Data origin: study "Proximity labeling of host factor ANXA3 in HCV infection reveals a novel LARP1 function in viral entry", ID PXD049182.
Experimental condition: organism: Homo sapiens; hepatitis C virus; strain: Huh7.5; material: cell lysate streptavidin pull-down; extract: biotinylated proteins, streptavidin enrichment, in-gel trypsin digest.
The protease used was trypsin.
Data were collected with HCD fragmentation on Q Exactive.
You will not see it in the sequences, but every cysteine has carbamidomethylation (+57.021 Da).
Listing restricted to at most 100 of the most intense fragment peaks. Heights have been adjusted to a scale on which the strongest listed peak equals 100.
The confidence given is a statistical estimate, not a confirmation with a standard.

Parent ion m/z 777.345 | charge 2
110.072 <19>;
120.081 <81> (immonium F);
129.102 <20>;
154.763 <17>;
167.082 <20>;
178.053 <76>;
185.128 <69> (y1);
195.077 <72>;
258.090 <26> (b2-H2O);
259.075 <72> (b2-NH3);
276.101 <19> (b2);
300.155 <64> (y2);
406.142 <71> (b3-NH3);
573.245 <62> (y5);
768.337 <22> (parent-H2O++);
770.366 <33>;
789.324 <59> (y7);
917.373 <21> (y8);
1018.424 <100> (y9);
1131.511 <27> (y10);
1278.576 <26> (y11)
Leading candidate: QM(+15.99)FLTQTDTGDDR(+10.01) [secure]
Chemical formula: C56[13C]6H98N14[15N]4O26S
Intensity explained: 74%
Protein: DNA-dependent protein kinase catalytic subunit (PRKDC, P78527)
Protein positions: 394-406
Neutral mass: 1552.675 Da
Order not fixed by the main ion series: Q1-M2, T7-D8, T9-D11